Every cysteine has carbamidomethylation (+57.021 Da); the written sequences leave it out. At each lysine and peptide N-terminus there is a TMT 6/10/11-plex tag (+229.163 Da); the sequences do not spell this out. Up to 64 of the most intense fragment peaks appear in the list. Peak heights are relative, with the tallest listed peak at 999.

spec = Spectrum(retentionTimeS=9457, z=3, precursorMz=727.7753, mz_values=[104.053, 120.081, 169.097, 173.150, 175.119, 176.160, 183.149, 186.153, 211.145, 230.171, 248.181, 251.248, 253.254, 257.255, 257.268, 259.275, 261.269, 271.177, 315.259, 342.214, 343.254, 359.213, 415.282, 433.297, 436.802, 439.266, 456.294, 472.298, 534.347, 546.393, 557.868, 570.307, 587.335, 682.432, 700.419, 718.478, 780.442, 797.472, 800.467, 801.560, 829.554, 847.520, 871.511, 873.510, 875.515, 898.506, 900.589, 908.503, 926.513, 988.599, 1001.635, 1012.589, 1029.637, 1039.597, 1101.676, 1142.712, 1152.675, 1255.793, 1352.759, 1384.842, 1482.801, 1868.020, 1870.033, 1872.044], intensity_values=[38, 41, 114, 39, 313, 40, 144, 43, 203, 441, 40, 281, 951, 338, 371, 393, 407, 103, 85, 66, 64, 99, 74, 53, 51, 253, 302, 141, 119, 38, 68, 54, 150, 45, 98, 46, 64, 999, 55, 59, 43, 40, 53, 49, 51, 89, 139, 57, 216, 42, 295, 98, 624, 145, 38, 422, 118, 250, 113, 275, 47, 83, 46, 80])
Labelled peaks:
175.119 y1
456.294 y4
587.335 y5
700.419 y6
797.472 y7
926.513 y8
1039.597 y9
1152.675 y10
1352.759 y12
343.254 b1
829.554 b3
415.282 b3^2
900.589 b4
1029.637 b5
1142.712 b6
1255.793 b7
1384.842 b8
271.177 y2-NH3
342.214 y3-NH3
439.266 y4-NH3
570.307 y5-NH3
780.442 y7-NH3
908.503 y8-H2O
315.259 a1
801.560 a3
1001.635 a5
169.097 int. PA
183.149 int. PL-CO
211.145 int. PL
104.053 imm(M)
230.171 cleaved tag
Peptide call: LKEAELLEPLMPAIR - 0.98
Elemental formula: C94[13C]8H175N21[15N]2O26S
Theoretical neutral mass: 2180.3008 Da
Bond coverage: 11 of 14
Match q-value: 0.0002
Source protein: Coatomer subunit beta (MGAL_10B014351, A0A8B6F1F4)
Protein positions: 148-162
Species: Mytilus galloprovincialis
Neutral mass: 2180.304 Da

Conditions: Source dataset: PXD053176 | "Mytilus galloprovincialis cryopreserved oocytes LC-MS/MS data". Species: Mytilus galloprovincialis. The study tests how two cryoprotectants, dimethyl sulfoxide and ethylene glycol, affect Mediterranean mussel oocytes, either alone with flash freezing or followed by monitored slow freezing, against seawater controls. Oocytes from four females were split into five treatments. The 20 samples were TMT-labelled and pooled, so each run holds a mix of conditions. Experimental condition: material: oocytes; multiplexed conditions: seawater control, DMSO 1.5 M, ethylene glycol 1.5 M, each cryoprotectant with flash freezing or monitored slow freezing; fraction: 6. The peptides result from digestion with trypsin. Instrument | LTQ Orbitrap Elite.